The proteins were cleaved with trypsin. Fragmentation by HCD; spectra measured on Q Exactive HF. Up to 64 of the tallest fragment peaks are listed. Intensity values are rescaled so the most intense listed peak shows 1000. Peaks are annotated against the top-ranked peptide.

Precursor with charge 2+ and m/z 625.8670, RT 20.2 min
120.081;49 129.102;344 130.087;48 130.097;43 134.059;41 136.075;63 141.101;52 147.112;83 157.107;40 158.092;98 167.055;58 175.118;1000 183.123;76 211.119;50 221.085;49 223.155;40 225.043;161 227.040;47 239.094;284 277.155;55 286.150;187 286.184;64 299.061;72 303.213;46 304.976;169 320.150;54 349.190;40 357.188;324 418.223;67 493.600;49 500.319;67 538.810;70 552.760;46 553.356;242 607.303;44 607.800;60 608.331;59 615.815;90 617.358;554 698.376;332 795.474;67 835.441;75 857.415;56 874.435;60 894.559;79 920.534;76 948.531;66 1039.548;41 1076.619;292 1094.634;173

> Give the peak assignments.
175.118: y1 +R
303.213: y2 +K
553.356: y4 +HL
795.474: y6 +LE
1094.634: y9 +AEV
357.188: b3 +RAE
698.376: b6 +VLE
835.441: b7 +H
418.223: b7(2+)
948.531: b8 +L
1076.619: b9 +K
538.810: b9(2+)
157.107: y1-18
158.092: y1-17
286.184: y2-17
211.119: b2-17
920.534: a8
617.358: parent-17(2+)

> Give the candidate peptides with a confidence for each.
{"RAEVLEHLKR": 0.99}

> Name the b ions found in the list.
b3, b6, b7, b8 and b9.